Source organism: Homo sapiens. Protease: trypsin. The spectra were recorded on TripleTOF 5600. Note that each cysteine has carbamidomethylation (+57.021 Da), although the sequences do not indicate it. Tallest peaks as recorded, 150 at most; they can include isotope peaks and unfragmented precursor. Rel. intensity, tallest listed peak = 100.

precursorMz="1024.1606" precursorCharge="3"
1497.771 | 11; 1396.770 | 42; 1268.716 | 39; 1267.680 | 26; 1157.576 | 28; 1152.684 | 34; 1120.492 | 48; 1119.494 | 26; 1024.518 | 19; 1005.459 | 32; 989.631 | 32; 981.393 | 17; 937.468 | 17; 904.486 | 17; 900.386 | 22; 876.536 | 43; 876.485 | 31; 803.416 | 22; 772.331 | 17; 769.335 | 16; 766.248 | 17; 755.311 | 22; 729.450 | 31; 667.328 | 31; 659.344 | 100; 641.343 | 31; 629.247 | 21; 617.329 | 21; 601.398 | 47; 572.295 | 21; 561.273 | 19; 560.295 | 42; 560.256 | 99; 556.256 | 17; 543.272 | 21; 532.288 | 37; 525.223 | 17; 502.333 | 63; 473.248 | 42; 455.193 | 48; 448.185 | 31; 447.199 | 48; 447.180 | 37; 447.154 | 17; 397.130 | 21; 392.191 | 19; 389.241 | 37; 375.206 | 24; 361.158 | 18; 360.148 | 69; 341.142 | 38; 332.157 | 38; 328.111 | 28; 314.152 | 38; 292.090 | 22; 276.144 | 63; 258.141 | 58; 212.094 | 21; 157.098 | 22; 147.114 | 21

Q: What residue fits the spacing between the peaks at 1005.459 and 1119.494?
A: The gap comes to 114.035. The residue that fits is asparagine (N), residue mass 114.043.

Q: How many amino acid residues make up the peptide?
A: It contains 27 residues.

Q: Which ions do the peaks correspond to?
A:
  147.114 y1 +K
  389.241 y3 +LE
  502.333 y4 +I
  601.398 y5 +V
  729.450 y6 +Q
  876.536 y7 +F
  1152.684 y9 +YL
  1267.680 y10 +D
  1396.770 y11 +E
  1497.771 y12 +T
  332.157 b3 +SPF
  447.180 b4 +D
  659.344 b6 +IV
  1005.459 b10
  1119.494 b11 +N
  258.141 y2-H2O
  314.152 b3-H2O
  641.343 b6-H2O
  157.098 a2
  375.206 int(FQV)
  455.193 int(NPDQ)

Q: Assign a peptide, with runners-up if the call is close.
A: SPFDIVGSSDNPDQNTEDYLFQVILEK
Probability correct: 99%
Alternative assignments: none

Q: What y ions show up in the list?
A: y1, y3, y4, y5, y6, y7, y9, y10, y11 and y12.

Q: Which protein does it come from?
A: Protein kinase C iota type (PRKCI, P41743), residues 451 to 477.

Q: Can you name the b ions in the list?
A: b3, b4, b6, b10 and b11.